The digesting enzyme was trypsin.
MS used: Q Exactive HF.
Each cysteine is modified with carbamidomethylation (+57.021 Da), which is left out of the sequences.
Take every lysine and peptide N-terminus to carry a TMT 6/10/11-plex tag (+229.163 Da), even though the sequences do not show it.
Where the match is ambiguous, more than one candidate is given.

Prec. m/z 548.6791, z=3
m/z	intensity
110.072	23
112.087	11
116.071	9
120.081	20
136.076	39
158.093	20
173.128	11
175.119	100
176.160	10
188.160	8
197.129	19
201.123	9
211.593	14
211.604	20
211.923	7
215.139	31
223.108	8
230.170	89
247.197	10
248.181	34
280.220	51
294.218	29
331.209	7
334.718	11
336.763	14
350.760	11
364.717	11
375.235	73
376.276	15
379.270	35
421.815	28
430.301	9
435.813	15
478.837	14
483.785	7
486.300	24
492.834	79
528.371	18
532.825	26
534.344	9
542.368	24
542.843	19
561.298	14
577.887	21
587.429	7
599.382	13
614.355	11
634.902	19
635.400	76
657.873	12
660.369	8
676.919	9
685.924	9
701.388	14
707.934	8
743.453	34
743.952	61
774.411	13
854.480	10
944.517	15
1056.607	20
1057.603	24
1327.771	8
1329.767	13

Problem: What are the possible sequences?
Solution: KLGLNVADTVR (prob. 99%)

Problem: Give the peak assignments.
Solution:
immonium R-NH3: 112.087
y1-NH3+: 158.093
TV-CO internal: 173.128
y1+: 175.119
TV internal: 201.123
cleaved tag: 230.170
b1++: 294.218
b2++: 350.760
y3+: 375.235
b3++: 379.270
b4++: 435.813
b5++: 492.834
b6++: 542.368
y5+: 561.298
b7++: 577.887
b1+: 587.429
b8++: 635.400
y6+: 660.369
b9-H2O++: 676.919
b9++: 685.924
y7+: 774.411
y9+: 944.517
y10+: 1057.603

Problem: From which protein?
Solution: DNA-directed RNA polymerase subunit beta (rpoB, Q31N17), residues 267 to 277; number of other genes with the same peptide: 1.

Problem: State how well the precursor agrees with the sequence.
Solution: Since the calculated m/z is 548.6785, the error works out to +1.1 ppm.

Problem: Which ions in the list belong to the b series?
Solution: b1, b2, b3, b4, b5, b6, b7, b8 and b9.

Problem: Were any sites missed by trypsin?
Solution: Yes; the enzyme missed 1, after K1.